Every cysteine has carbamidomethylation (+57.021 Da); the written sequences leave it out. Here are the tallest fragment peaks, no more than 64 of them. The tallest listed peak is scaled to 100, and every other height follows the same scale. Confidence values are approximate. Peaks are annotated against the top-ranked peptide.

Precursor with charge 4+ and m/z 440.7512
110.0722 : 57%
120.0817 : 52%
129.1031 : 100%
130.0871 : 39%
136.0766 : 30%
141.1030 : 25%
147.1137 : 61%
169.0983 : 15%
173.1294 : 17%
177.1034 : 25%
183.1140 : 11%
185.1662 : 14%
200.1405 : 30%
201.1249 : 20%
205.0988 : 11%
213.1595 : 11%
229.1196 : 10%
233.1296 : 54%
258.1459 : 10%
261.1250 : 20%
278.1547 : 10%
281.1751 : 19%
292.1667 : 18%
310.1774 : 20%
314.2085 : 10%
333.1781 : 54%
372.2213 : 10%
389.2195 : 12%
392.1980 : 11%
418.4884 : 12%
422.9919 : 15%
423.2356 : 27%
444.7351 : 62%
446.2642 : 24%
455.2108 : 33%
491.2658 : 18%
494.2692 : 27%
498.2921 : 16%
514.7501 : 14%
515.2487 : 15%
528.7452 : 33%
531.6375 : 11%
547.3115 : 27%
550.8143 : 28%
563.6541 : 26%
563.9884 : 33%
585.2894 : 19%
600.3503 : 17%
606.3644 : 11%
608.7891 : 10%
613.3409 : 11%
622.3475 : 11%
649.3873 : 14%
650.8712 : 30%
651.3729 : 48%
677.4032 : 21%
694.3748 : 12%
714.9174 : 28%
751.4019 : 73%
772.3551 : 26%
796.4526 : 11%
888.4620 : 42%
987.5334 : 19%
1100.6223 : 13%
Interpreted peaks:
ion	m/z
y1 +K	147.1137
y3 +GE	333.1781
y4 +L	446.2642
y5 +T	547.3115
y6 +F	694.3748
y7 +G	751.4019
y8 +H	888.4620
y8(2+)	444.7351
y9 +V	987.5334
y9(2+)	494.2692
y10 +I	1100.6223
y10(2+)	550.8143
y11(2+) +V	600.3503
y12(2+) +T	650.8712
y13(2+) +K	714.9174
y14(2+) +Y	796.4526
y15(3+) +P	563.6541
y15(4+)	422.9919
b2 +AP	169.0983
y1-H2O	129.1031
y1-NH3	130.0871
y2-H2O	258.1459
a2	141.1030
internal-TV-CO	173.1294
internal-GF-CO	177.1034
internal-TV-H2O	183.1140
internal-VI-CO	185.1662
internal-TV	201.1249
internal-GF	205.0988
internal-VI	213.1595
internal-PY-CO	233.1296
internal-PY	261.1250
internal-YK	292.1667
internal-TVI	314.2085
internal-PYK	389.2195
imm H	110.0722
imm F	120.0817
imm Y	136.0766
y15(3+) 13C	563.9884
y12(2+) 13C	651.3729
Best match: APYKTVIVHGFTLGEK, 99%
Monoisotopic mass: 1758.9669 Da
Explained intensity: 74%
Cleavages seen: 14 of 15
Protein's organism: Homo sapiens
Observed mass: 1758.976 Da
Residues whose order the peaks leave open: G14-E15

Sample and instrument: Derived from Homo sapiens. Proteins were cut into peptides with trypsin. Fragmented by HCD.